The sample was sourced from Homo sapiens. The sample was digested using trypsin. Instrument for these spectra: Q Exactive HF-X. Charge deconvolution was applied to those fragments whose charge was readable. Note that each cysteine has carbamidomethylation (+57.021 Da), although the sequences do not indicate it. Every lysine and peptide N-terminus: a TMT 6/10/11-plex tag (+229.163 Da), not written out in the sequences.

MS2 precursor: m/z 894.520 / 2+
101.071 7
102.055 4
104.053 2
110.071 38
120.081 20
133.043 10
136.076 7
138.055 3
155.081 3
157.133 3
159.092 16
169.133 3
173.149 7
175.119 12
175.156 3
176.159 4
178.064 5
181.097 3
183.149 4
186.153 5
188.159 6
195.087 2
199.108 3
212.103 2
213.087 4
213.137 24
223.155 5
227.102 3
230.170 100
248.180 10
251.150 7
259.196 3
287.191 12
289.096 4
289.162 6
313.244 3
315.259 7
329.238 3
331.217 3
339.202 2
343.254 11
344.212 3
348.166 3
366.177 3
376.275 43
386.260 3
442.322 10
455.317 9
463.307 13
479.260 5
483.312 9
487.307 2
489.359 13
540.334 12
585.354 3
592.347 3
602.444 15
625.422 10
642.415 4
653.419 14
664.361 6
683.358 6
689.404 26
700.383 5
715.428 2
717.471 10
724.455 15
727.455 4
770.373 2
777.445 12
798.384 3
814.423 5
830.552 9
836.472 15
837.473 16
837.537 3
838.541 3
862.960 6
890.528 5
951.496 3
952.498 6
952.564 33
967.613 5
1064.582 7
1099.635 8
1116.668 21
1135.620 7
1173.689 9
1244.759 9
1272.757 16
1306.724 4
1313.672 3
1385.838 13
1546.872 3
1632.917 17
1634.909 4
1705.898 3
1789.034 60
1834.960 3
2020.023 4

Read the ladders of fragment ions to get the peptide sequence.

The precursor at m/z 894.520 with charge 2+ has a neutral mass of 1787.025 Da.

The y series is read from the C-terminus and starts from water plus a proton (19.018):
y1 376.275: +357.257 = K(+229.16)
y2 463.307: +87.032 = S
y3 592.347: +129.040 = E
y4 689.404: +97.057 = P
y5 836.472: +147.068 = F
y6 951.496: +115.024 = D
y7 1064.582: +113.086 = L/I
y8 1135.620: +71.038 = A
Remainder from the last y ion to MH+: 652.41 = an unresolved gap

b-ion ladder, read starting at the N-terminus, from a single proton (1.007):
b1 287.191: +286.184 = G with the terminal +229.16
b3 483.312: +196.121 = a gap that may be P + V (this step gives no order)
b4 540.334: +57.022 = G
b5 653.419: +113.085 = L/I
b6 724.455: +71.036 = A
b7 837.537: +113.082 = L/I
b8 952.564: +115.027 = D
b9 1099.635: +147.071 = F

Putting the steps together: G(196.121 Da)GLALDFPESK. This is not a full sequence. I and L are not distinguished.

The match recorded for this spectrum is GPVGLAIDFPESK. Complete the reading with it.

196.121 Da is PV, whose residues add up to 196.121.
Peptide mass: 1787.023 Da (calculated).

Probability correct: 0.99
Explained peaks:
immonium E	102.055
immonium F	120.081
tag ion	230.170
a1+	259.196
b1+	287.191
y1+	376.275
a3+	455.317
y2+	463.307
b3+	483.312
b4+	540.334
y3+	592.347
a5+	625.422
b5+	653.419
y4+	689.404
b6+	724.455
y5+	836.472
y5+ isotope	837.473
b7+	837.537
y6+	951.496
b8+	952.564
y7+	1064.582
b9+	1099.635
y8+	1135.620